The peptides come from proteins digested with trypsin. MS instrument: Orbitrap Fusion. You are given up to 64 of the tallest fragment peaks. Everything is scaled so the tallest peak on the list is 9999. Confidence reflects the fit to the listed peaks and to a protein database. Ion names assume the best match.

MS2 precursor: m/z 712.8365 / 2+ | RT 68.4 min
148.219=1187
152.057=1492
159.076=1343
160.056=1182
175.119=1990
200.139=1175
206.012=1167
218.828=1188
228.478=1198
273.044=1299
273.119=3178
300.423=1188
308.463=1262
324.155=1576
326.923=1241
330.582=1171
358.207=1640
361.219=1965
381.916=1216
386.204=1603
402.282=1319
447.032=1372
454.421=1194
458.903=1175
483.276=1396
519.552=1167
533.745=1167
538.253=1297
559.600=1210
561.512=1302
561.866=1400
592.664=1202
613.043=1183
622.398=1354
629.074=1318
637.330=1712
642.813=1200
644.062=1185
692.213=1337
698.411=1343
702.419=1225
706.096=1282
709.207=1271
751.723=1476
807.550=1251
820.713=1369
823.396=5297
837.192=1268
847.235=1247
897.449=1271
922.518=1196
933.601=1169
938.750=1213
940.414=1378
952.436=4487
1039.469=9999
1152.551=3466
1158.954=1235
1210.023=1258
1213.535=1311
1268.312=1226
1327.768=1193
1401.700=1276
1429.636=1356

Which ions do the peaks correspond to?
175.119 (y(1)), 361.219 (y(3)), 637.330 (y(5)), 823.396 (y(7)), 952.436 (y(8)), 1039.469 (y(9)), 1152.551 (y(10)), 159.076 (b(2)), 273.119 (b(3)), 386.204 (b(4)), 358.207 (a(4))

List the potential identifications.
1. SANLSEADFESVR (prob. 99%)

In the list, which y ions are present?
y1, y3, y5, y7, y8, y9 and y10.

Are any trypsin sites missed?
It has none.

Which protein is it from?
TATA element modulatory factor 1 TATA binding domain-containing protein (CHLRE_03g187000v5, A0A2K3DY39), residues 415 to 427.